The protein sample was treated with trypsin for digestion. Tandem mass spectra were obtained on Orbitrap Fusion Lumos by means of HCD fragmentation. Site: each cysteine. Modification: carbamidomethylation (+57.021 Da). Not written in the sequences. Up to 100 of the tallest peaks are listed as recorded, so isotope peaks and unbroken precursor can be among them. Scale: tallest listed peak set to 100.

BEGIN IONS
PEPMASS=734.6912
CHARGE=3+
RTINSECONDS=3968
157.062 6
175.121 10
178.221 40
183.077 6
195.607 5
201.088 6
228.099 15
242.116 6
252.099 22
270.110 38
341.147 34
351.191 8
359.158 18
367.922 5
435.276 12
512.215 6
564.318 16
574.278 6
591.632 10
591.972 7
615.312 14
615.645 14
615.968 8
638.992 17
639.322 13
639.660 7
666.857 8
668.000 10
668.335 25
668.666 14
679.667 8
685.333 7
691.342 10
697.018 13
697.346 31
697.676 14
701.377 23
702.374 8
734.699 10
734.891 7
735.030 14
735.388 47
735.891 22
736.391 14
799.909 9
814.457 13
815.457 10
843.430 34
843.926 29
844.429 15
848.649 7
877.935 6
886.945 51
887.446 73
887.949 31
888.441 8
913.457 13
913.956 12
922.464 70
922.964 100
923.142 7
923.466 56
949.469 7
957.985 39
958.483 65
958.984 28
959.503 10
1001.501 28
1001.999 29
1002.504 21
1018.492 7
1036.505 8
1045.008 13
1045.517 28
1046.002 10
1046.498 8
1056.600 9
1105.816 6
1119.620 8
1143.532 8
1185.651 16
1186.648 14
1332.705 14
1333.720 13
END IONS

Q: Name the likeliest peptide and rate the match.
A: [Acetyl]-ASSAASSEHFEK[GG]LHEIFR - 99%

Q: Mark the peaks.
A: 175.12 [y1] | 183.08 [b2-H2O] | 201.09 [b2] | 270.11 [b3-H2O] | 341.15 [b4-H2O] | 351.19 [y5++] | 359.16 [b4] | 435.28 [y3] | 564.32 [y4] | 638.99 [y15+++] | 639.32 [y15+++ 13C] | 639.66 [y15+++ 13C2] | 666.86 [y9++] | 668.00 [y16+++] | 701.38 [y5] | 702.37 [y5 13C] | 734.70 [parent+++] | 735.03 [parent+++ 13C] | 799.91 [y11++] | 814.46 [y6] | 815.46 [y6 13C] | 843.43 [y12++] | 843.93 [y12++ 13C] | 844.43 [y12++ 13C2] | 877.94 [y13-H2O++] | 886.95 [y13++] | 887.45 [y13++ 13C] | 887.95 [y13++ 13C2] | 913.46 [y14-H2O++] | 913.96 [y14-H2O++ 13C] | 922.46 [y14++] | 922.96 [y14++ 13C] | 923.47 [y14++ 13C2] | 949.47 [y15-NH3++] | 957.99 [y15++] | 958.48 [y15++ 13C] | 958.98 [y15++ 13C2] | 1001.50 [y16++] | 1002.00 [y16++ 13C] | 1002.50 [y16++ 13C2] | 1036.51 [y17-NH3++] | 1045.01 [y17++] | 1045.52 [y17++ 13C] | 1056.60 [y7] | 1185.65 [y8] | 1186.65 [y8 13C] | 1332.71 [y9] | 1333.72 [y9 13C]